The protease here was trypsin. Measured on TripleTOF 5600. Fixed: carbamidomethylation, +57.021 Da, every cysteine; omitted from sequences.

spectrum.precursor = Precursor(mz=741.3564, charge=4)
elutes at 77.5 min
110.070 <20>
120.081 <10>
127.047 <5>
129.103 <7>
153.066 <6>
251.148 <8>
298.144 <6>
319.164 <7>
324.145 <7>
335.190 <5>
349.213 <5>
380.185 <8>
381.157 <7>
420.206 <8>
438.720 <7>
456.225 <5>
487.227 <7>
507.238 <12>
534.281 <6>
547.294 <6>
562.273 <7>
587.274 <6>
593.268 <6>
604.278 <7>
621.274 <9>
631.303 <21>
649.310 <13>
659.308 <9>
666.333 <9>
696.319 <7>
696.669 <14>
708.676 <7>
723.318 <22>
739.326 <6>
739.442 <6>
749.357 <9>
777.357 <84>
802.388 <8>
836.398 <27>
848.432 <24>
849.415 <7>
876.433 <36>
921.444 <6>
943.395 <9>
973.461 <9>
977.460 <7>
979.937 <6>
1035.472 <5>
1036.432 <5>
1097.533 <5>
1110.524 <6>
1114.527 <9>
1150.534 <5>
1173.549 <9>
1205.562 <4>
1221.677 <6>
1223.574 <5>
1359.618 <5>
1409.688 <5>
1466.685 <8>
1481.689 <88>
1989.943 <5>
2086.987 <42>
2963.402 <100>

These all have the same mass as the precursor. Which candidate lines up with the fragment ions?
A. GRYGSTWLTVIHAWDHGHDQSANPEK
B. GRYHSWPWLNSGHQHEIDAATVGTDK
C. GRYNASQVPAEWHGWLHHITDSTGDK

C, which is GRYNASQVPAEWHGWLHHITDSTGDK.

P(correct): 0.99
Annotated peaks: 319.16 -> y3, 420.21 -> y4, 507.24 -> y5, 723.32 -> y7, 836.40 -> y8, 973.46 -> y9, 487.23 -> y9^2, 1110.52 -> y10, 1409.69 -> y12, 1466.69 -> y13, 802.39 -> y14^2, 2086.99 -> y18, 696.32 -> y18^3, 562.27 -> b5, 649.31 -> b6, 777.36 -> b7, 876.43 -> b8, 438.72 -> b8^2, 1173.55 -> b11, 1359.62 -> b12, 1989.94 -> b17, 129.10 -> y1-18, 1035.47 -> y18-17^2, 631.30 -> b6-18, 380.19 -> b7-18^2, 534.28 -> a5, 848.43 -> a8, 251.15 -> LH internal, 324.15 -> WH internal, 621.27 -> PAEWH internal, 110.07 -> Imm-H